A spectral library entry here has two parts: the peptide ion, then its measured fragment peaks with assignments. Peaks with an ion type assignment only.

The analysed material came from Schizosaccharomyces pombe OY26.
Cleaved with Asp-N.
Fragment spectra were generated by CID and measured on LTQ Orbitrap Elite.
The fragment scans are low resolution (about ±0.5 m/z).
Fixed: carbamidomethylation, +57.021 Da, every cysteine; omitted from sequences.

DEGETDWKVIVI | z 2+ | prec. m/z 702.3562
231.27|248 y2+
245.20|39 b2+
403.24|43 a4+
431.19|83 b4+
530.88|267 b9++
532.43|89 b5+
571.34|116 y5+ or y10-H2O++
578.31|98 b10-H2O++
587.41|498 b10++
637.15|983 b11++
757.54|94 y6+
815.39|92 b7-H2O+
833.33|306 b7+
834.48|51 b7+ 13C
872.69|82 y7+
873.62|35 y7+ 13C
961.34|77 b8+
973.66|165 y8+
974.65|38 y8+ 13C
1060.52|414 b9+
1061.49|65 b9+ 13C
1155.62|41 b10-H2O+
1159.63|123 y10+
1160.63|61 y10+ 13C
1173.58|999 b10+
1174.53|319 b10+ 13C
1272.65|161 b11+
1273.75|48 b11+ 13C
Confidence in the match: 0.99